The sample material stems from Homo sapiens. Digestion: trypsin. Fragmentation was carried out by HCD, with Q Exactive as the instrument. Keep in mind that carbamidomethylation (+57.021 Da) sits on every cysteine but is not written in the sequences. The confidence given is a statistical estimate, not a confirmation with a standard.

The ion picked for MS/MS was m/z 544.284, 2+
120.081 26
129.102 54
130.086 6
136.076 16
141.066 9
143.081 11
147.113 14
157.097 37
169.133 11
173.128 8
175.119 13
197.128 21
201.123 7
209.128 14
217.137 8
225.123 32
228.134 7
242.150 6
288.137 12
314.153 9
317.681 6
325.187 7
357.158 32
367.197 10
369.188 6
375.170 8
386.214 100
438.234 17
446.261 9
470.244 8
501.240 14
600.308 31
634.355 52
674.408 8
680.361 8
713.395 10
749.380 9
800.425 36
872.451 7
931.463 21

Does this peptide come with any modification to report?
Yes. Modification(s): carbamylation on the N-terminus.

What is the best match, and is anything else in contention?
  (carb)-IMSIVDPNR (90%)

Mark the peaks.
175.119 = y1 | 386.214 = y3 | 501.240 = y4 | 600.308 = y5 | 713.395 = y6 | 800.425 = y7 | 931.463 = y8 | 157.097 = b1 | 288.137 = b2 | 375.170 = b3 | 369.188 = y3-NH3 | 357.158 = b3-H2O | 470.244 = b4-H2O | 129.102 = a1 | 173.128 = internal-SI-CO | 201.123 = internal-SI

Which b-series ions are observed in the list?
b1, b2 and b3.

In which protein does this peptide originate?
Alpha-actinin-1 (ACTN1, P12814), residues 795 to 803.

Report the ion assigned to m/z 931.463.
m/z 931.463 is identified as y8, representing the last 8 residues (MSIVDPNR), charge 1+.

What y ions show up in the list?
y1, y3, y4, y5, y6, y7 and y8.